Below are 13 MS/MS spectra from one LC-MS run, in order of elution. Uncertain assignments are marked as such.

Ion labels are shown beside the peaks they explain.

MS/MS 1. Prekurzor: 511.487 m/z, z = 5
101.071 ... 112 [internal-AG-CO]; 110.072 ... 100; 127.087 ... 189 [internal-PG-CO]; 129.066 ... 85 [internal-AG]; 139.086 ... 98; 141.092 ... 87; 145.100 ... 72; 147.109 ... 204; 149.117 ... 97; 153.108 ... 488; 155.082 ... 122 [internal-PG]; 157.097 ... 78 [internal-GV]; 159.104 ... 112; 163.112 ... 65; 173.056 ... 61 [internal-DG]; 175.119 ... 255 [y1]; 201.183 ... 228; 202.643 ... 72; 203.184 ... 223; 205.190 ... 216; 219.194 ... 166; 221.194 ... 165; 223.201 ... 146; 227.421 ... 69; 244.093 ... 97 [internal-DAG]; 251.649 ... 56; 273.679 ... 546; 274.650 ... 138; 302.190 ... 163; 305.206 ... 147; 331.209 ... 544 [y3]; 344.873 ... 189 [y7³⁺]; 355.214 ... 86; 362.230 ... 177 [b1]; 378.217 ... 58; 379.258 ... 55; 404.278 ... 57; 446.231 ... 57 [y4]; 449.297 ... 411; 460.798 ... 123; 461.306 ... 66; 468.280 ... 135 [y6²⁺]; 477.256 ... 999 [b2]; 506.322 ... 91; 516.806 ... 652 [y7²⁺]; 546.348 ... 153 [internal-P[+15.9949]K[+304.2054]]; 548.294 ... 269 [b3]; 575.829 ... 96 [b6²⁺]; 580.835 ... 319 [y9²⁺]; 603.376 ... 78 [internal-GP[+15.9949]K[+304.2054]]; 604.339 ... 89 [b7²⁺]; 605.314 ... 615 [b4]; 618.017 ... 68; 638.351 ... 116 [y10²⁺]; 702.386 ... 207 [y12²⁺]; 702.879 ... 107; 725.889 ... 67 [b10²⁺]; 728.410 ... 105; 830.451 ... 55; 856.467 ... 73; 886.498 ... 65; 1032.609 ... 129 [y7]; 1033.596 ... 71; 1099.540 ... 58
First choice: [+304.2054]-GDAGP[+15.9949]K[+304.2054]GADGAPGK[+304.2054]DGVR
Chance of being right: 75%
Other candidates: anything else (prob. 25%)

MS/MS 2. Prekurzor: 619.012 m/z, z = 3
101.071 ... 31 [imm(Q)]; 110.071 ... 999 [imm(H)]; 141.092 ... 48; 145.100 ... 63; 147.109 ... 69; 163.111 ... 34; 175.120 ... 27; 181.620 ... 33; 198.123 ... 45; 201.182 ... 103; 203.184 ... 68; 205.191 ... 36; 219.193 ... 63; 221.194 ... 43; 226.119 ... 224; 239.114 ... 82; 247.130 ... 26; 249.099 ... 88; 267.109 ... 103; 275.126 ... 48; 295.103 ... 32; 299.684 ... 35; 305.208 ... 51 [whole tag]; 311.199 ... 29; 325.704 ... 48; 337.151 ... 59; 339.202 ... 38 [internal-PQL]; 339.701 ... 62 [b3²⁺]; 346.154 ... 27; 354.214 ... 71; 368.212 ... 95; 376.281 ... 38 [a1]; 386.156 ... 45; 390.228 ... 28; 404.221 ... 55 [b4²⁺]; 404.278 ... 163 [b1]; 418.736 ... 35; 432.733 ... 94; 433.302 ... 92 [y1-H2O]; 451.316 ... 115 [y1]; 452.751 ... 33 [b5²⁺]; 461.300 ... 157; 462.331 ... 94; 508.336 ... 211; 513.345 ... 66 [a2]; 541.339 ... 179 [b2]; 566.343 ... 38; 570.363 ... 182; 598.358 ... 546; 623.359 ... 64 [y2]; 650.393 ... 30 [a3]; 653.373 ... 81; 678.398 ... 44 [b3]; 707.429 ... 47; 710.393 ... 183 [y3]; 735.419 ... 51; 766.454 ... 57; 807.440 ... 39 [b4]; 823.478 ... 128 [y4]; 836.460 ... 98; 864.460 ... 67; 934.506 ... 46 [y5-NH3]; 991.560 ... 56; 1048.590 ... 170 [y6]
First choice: [+304.2054]-VHHEPQLSD[+57.0215]K[+304.2054]
Chance of being right: 65%
Other candidates: anything else (prob. 35%)

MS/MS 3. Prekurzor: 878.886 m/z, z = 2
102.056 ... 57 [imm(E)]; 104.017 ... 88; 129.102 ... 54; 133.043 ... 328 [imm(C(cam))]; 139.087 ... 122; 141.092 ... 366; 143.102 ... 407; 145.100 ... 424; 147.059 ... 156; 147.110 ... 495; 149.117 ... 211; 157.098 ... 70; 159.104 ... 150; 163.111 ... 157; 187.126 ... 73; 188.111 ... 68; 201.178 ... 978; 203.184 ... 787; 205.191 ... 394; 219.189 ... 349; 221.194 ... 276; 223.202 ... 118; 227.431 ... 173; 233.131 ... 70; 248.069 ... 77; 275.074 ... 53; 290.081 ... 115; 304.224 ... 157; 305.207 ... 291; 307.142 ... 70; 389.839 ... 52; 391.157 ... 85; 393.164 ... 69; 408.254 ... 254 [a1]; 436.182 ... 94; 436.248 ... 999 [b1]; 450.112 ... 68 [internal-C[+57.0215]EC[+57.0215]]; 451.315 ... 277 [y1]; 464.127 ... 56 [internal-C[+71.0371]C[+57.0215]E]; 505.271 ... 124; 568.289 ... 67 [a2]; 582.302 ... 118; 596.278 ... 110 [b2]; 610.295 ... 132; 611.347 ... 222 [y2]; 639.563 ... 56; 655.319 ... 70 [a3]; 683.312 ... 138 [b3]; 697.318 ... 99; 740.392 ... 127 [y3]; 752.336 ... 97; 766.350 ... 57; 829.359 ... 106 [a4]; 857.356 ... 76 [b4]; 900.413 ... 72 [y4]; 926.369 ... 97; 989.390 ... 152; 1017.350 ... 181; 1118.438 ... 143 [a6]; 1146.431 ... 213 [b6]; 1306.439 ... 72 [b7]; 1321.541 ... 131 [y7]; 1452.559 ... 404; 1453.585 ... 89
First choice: [+304.2054]-MC[+57.0215]SC[+71.0371]C[+57.0215]EC[+57.0215]K[+304.2054]
Chance of being right: 90%
Other candidates: n/a
Modified residues: an iTRAQ 8-plex tag on the N-terminus, carbamidomethylation on C2, propionamide on C4, carbamidomethylation on C5, carbamidomethylation on C7 and an iTRAQ 8-plex tag on K8

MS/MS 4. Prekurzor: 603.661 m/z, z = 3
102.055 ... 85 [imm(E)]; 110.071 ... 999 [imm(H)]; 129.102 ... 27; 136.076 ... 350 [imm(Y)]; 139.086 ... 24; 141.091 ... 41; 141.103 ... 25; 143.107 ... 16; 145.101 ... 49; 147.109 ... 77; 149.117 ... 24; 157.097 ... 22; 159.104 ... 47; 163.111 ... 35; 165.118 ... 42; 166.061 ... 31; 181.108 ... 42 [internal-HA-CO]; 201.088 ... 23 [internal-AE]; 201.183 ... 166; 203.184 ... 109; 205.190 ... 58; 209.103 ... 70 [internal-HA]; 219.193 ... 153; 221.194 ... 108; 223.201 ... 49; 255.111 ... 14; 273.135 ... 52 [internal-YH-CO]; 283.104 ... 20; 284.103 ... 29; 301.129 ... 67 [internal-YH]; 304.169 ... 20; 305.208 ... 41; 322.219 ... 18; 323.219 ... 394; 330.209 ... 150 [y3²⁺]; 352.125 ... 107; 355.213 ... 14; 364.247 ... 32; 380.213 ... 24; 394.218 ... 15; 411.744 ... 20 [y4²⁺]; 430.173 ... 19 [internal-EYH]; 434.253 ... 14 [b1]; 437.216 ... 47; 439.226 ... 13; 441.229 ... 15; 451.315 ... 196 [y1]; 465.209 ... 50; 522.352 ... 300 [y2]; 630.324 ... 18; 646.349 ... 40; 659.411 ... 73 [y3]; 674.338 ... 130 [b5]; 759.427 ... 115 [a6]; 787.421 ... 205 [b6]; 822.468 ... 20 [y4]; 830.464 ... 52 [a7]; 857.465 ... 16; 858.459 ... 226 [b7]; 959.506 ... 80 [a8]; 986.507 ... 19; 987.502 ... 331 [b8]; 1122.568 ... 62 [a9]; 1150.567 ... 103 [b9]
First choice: [+304.2054]-EGGGS[-18.0106]LAEYHAK[+304.2054]
Chance of being right: 80%
Other candidates: anything else (prob. 20%)

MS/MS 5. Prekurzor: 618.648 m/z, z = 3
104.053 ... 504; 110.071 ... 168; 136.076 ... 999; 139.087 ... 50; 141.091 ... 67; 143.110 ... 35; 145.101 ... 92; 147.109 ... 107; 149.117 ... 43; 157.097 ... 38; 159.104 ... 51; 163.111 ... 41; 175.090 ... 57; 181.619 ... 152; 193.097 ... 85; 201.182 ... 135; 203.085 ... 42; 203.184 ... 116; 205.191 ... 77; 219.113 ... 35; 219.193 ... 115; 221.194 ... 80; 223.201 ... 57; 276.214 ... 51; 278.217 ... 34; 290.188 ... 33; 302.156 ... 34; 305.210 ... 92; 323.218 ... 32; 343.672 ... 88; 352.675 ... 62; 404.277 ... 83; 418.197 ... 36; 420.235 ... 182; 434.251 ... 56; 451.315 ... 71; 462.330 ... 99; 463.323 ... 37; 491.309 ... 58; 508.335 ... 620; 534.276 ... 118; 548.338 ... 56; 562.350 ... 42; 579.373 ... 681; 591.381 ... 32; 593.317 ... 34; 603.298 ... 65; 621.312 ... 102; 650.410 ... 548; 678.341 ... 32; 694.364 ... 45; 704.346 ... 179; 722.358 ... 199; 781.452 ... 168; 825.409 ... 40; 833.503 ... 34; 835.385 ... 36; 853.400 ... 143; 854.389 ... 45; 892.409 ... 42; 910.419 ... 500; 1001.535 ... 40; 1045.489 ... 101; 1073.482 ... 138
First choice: unidentified

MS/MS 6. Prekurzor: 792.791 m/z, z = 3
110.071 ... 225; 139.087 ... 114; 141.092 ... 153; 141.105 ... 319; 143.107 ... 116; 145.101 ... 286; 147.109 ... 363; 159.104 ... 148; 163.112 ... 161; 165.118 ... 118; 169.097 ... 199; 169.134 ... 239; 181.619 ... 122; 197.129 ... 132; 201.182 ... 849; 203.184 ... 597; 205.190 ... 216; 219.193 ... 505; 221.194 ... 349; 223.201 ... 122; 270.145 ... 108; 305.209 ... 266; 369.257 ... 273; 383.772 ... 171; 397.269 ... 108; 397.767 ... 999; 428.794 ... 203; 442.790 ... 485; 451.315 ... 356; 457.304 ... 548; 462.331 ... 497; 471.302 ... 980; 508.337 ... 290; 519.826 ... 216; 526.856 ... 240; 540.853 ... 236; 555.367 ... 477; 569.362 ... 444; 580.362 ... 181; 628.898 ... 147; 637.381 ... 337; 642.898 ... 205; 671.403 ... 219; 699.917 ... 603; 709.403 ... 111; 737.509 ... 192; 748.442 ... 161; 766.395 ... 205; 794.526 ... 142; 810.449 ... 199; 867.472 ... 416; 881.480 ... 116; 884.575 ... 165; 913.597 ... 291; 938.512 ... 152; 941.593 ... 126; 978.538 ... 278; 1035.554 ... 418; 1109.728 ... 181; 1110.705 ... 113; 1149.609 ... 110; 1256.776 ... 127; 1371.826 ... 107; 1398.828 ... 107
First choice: no reliable match

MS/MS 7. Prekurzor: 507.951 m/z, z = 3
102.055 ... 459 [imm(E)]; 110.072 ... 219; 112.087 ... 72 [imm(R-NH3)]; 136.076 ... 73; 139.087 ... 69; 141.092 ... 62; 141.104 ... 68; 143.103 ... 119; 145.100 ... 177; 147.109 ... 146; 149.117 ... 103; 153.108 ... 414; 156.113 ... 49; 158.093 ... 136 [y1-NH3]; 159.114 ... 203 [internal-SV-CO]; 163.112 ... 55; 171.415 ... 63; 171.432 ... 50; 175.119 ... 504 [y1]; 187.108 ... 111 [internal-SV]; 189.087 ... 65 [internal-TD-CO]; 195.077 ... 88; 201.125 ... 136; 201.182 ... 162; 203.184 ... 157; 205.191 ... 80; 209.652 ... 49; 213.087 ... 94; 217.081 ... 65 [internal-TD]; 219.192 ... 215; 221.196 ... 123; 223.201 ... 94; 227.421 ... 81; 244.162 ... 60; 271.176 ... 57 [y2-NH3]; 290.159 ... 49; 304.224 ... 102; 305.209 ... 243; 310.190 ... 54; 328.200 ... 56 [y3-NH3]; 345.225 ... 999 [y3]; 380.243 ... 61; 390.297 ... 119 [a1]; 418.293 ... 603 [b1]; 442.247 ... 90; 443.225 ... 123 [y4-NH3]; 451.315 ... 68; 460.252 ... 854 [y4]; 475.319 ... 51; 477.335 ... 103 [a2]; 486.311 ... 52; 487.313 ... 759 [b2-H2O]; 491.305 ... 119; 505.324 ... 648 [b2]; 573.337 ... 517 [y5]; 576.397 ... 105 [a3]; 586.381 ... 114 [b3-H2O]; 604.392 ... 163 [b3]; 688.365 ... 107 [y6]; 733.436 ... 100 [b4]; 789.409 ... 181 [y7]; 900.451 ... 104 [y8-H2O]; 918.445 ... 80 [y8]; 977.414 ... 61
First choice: [+304.2054]-LSVETDIN[+0.9840]GLR
Chance of being right: 99%
Other candidates: n/a
Modified residues: an iTRAQ 8-plex tag on the N-terminus and deamidation on N8

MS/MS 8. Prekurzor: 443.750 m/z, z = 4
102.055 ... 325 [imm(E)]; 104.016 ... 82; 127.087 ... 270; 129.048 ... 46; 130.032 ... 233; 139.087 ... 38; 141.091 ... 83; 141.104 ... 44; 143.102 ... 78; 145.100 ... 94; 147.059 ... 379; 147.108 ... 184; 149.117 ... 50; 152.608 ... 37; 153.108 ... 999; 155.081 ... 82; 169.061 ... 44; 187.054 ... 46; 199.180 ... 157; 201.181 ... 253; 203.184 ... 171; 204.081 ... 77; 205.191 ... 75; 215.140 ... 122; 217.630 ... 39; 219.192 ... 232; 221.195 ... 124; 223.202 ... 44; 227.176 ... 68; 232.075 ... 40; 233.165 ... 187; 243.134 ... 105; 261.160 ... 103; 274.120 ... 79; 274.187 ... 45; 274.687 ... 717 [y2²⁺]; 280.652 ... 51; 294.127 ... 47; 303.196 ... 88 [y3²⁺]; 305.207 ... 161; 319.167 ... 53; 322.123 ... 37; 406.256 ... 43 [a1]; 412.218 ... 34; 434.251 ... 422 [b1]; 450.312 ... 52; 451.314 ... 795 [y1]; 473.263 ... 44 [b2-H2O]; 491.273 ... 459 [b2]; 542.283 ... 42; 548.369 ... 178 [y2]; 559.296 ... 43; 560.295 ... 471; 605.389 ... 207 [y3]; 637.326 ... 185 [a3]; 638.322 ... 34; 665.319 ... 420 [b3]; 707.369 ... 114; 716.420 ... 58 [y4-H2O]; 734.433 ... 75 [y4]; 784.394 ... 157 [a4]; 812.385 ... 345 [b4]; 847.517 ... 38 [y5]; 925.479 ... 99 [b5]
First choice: [+304.2054]-EGC[+71.0371]FLLEGPK[+304.2054]
Chance of being right: 90%
Other candidates: n/a
Modified residues: an iTRAQ 8-plex tag on the N-terminus, propionamide on C3 and an iTRAQ 8-plex tag on K10

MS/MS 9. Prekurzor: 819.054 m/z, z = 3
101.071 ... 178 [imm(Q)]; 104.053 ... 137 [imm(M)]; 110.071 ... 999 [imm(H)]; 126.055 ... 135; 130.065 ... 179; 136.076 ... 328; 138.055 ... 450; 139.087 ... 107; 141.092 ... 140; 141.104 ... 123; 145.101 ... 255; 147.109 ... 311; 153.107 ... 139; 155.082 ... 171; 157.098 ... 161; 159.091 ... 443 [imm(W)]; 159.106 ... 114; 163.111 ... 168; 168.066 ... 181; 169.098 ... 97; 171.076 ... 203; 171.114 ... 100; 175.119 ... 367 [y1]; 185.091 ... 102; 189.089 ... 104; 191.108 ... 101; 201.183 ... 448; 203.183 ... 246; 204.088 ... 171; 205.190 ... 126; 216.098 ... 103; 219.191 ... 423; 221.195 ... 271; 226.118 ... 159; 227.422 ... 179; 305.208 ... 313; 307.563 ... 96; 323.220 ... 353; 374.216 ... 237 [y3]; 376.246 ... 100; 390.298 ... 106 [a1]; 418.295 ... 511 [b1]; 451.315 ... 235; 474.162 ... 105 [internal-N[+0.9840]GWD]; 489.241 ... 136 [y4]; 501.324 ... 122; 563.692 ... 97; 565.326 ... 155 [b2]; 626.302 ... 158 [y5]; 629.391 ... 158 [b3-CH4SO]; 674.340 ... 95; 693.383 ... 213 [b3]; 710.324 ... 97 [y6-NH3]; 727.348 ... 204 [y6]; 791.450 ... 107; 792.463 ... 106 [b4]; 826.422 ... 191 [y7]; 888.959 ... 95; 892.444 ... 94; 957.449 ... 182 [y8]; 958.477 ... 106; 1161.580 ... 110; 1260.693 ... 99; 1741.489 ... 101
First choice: [+304.2054]-IM[+15.9949]QVN[+0.9840]GWDMTMVTHDQAR with an M+1 precursor
Chance of being right: 85%
Other candidates: anything else (prob. 15%)
Modified residues: an iTRAQ 8-plex tag on the N-terminus, oxidation on M2 and deamidation on N5

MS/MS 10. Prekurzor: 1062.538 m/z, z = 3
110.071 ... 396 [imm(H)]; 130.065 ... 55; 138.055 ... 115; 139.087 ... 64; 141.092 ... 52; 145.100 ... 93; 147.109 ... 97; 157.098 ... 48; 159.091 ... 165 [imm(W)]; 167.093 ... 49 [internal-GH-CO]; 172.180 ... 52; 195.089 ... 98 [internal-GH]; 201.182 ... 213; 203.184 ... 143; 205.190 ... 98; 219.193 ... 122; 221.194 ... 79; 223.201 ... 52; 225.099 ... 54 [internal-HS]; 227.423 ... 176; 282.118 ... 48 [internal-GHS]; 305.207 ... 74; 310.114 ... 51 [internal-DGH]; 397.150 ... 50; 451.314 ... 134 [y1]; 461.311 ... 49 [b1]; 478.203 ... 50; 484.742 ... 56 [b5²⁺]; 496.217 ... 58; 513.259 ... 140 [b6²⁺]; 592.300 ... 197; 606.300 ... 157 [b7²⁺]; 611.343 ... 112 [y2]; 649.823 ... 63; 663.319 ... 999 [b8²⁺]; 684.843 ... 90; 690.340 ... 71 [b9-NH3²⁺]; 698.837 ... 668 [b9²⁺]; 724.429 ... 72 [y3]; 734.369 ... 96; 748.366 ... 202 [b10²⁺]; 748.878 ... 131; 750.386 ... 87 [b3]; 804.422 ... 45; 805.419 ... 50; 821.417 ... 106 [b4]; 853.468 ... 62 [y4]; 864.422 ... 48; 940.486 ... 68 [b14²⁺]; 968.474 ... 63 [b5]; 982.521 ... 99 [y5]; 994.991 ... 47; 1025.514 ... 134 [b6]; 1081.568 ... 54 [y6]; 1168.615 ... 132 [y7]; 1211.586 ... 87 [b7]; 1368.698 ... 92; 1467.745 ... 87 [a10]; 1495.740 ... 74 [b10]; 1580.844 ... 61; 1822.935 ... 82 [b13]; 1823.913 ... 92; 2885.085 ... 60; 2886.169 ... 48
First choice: [+304.2054]-RC[+57.0215]EAFGWNAVIVDGHSVEELC[+57.0215]K[+304.2054] with an M+1 precursor
Chance of being right: 99%
Other candidates: n/a
Modified residues: an iTRAQ 8-plex tag on the N-terminus, carbamidomethylation on C2, carbamidomethylation on C21 and an iTRAQ 8-plex tag on K22

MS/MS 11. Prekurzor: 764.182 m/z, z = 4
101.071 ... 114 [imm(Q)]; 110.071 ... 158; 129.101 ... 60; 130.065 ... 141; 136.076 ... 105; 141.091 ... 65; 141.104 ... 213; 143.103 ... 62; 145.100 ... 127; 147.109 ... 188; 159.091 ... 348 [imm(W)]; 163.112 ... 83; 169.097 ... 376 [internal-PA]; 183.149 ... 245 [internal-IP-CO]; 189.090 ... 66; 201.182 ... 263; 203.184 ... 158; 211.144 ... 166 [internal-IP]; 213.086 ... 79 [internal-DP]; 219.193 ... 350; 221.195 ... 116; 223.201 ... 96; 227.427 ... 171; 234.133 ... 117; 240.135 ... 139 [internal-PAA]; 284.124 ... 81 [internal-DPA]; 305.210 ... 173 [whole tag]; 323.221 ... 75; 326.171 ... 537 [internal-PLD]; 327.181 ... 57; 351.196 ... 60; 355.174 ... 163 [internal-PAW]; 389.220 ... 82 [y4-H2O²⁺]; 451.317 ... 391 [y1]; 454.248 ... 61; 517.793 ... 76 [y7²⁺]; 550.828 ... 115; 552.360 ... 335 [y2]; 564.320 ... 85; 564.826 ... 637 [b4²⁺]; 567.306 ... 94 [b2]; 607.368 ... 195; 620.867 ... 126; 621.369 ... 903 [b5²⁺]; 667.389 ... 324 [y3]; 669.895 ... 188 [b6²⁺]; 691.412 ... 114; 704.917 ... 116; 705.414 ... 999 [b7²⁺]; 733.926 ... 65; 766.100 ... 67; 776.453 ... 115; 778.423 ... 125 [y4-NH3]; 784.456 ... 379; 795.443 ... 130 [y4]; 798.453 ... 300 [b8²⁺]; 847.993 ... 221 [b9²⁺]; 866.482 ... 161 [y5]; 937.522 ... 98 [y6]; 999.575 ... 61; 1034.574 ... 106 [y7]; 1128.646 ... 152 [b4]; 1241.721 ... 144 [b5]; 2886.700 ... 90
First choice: [+304.2054]-FDK[+304.2054]EIPAWVPLDPAAQN[+0.9840]TK[+304.2054]
Chance of being right: 99%
Other candidates: n/a
Modified residues: an iTRAQ 8-plex tag on the N-terminus, an iTRAQ 8-plex tag on K3, deamidation on N17 and an iTRAQ 8-plex tag on K19

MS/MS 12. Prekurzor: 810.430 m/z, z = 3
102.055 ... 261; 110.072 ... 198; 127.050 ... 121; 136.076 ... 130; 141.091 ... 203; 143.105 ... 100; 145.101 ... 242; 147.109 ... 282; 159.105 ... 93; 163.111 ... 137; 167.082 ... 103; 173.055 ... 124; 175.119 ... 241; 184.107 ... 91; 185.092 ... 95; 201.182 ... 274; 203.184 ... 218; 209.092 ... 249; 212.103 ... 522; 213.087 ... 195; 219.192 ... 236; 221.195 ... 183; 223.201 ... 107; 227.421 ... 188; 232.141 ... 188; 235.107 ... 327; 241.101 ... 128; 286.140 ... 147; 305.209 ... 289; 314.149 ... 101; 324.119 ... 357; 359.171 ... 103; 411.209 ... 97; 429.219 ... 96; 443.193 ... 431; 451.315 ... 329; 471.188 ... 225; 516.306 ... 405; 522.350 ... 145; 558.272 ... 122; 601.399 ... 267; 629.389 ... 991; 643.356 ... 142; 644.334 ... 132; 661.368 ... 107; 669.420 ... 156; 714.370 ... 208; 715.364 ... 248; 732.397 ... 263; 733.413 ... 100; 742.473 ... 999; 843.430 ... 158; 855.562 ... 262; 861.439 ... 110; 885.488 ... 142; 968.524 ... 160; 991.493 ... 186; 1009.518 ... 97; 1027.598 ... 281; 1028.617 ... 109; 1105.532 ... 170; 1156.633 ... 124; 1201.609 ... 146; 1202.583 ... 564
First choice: none found

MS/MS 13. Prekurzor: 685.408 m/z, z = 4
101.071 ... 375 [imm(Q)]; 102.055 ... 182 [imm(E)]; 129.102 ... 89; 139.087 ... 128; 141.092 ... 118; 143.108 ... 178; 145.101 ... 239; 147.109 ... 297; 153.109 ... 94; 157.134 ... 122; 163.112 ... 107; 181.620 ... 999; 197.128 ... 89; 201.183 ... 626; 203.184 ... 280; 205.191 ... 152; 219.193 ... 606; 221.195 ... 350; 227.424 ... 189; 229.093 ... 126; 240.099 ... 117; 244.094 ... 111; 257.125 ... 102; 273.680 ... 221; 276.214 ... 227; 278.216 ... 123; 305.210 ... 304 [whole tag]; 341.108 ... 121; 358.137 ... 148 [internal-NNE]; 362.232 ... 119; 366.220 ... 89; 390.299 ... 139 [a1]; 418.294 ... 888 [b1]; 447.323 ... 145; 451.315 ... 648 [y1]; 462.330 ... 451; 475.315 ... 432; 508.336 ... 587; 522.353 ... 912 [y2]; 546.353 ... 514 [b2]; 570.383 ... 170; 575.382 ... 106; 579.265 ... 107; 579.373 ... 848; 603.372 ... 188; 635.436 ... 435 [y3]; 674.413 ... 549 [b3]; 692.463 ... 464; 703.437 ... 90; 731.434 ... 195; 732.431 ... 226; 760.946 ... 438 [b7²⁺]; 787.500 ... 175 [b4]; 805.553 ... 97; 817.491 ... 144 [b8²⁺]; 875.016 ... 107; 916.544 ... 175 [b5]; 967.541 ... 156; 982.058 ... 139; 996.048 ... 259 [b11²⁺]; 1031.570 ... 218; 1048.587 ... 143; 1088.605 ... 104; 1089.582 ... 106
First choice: [+304.2054]-LQQLED[+57.0215]K[+304.2054]LNNELLAK[+304.2054]
Chance of being right: 45%
Other candidates: [+304.2054]-LQQLEDK[+304.2054]LNNE[+57.0215]LLAK[+304.2054] (prob. 15%); [+304.2054]-LQQLE[+57.0215]DK[+304.2054]LNNELLAK[+304.2054] (prob. 10%); anything else (prob. 30%)

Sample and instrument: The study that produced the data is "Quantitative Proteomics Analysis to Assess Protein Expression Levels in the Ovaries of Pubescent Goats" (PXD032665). The sample was sourced from Capra hircus. Digestion of the proteins employed trypsin. Instrument = Q Exactive HF.